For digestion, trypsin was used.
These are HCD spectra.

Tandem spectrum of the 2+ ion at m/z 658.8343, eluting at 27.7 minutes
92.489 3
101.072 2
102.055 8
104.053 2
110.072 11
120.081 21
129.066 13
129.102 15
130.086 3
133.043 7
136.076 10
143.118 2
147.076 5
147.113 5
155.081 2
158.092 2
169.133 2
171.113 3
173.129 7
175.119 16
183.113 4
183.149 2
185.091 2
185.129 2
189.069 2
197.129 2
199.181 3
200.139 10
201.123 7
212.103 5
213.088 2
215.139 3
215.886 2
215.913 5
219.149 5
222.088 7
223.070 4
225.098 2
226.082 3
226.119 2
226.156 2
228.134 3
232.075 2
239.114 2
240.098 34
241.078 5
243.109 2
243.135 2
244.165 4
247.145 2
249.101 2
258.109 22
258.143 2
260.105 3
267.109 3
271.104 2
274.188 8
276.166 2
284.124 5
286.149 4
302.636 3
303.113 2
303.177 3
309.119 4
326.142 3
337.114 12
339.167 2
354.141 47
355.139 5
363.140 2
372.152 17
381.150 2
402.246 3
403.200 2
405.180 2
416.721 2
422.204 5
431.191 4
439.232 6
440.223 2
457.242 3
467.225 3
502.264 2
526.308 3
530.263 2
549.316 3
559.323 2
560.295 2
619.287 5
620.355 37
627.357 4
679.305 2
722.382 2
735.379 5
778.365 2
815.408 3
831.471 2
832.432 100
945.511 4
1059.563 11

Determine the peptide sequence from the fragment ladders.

Converting the precursor at m/z 658.8343 (2+) to neutral mass gives 1315.654 Da.

y series, C-terminal residue first, counted from water plus a proton (19.018):
y1 175.119: +156.101 = R
y2 303.177: +128.058 = Q
y3 402.246: +99.069 = V
y4 549.316: +147.070 = F
y5 620.355: +71.039 = A
y6 735.379: +115.024 = D
y7 832.432: +97.053 = P
y8 945.511: +113.079 = L/I
y9 1059.563: +114.052 = N
From: last y ion; to: whole peptide (MH+); difference: 257.10 = possibly A + W, or C(+57.02) + P, or E + Q

b series (read from the N-terminus; start 1.007, a proton):
b2 258.109: +257.102 = possibly A + W, or C(+57.02) + P, or E + Q
b3 372.152: +114.043 = N

These steps get as far as [257.102 Da]NLPDAFVQR, leaving the gaps open. Any L could be I.

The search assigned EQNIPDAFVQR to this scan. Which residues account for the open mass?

- EQ: calculated 257.101, observed 257.102
Its calculated mass is 1315.652 Da, and the precursor gives 1315.654.

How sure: confident
Labelled peaks:
Q immonium	101.072
a1	102.055
F immonium	120.081
y1-NH3	158.092
y1	175.119
PD-CO internal	185.091
NI-CO internal	200.139
PD internal	213.088
FV-CO internal	219.149
NI internal	228.134
b2-H2O	240.098
QN internal	243.109
FV internal	247.145
b2	258.109
PDA internal	284.124
y2-NH3	286.149
y2	303.177
b3-H2O	354.141
b3	372.152
y3	402.246
y7^2+	416.721
PDAF internal	431.191
b4-H2O	467.225
PDAFV internal	530.263
y4	549.316
y5	620.355
b6-H2O	679.305
y6	735.379
y7-NH3	815.408
y7	832.432
y8	945.511
y9	1059.563